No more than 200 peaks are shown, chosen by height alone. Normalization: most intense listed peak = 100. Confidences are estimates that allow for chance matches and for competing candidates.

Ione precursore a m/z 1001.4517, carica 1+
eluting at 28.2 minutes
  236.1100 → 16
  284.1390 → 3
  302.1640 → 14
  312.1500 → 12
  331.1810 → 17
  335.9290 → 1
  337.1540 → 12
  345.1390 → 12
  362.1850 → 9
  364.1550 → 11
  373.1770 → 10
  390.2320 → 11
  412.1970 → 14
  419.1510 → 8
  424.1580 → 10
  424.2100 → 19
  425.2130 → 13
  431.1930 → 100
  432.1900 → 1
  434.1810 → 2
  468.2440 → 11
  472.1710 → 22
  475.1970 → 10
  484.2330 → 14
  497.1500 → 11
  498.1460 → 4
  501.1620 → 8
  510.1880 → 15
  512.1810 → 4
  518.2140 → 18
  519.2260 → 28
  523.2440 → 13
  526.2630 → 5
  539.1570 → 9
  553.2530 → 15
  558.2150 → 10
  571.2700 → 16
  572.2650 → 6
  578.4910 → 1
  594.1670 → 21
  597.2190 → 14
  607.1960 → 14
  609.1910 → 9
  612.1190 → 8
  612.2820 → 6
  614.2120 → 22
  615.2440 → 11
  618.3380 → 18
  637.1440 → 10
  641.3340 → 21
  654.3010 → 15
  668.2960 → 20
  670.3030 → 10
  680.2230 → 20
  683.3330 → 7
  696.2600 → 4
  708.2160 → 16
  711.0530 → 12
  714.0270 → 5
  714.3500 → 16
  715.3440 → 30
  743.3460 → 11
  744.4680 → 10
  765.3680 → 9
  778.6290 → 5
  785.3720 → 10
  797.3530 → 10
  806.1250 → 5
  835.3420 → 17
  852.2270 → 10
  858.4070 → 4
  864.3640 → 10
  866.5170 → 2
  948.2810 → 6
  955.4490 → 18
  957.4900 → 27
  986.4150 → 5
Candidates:
1. SEAPVSPEW 75%
2. LAPSDSPEW 20%
Precursor neutral mass: 1000.444 Da
Annotation for the first candidate:
mz,ion
431.1930,y3
432.1900,y3 isotope
484.2330,b5
518.2140,y4
553.2530,b6-H2O
571.2700,b6
572.2650,b6 isotope
668.2960,b7
714.3500,y6
785.3720,y7
797.3530,b8

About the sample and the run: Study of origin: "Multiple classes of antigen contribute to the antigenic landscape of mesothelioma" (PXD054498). The sample under study is from Homo sapiens. Experimental condition: material: pleural effusion cells; clinical group: epithelioid malignant pleural mesothelioma; extract: HLA class I peptides (W6/32 immunoprecipitation). Prep note: protease digestion skipped. MS/MS acquired on Bruker Daltonics timsTOF series.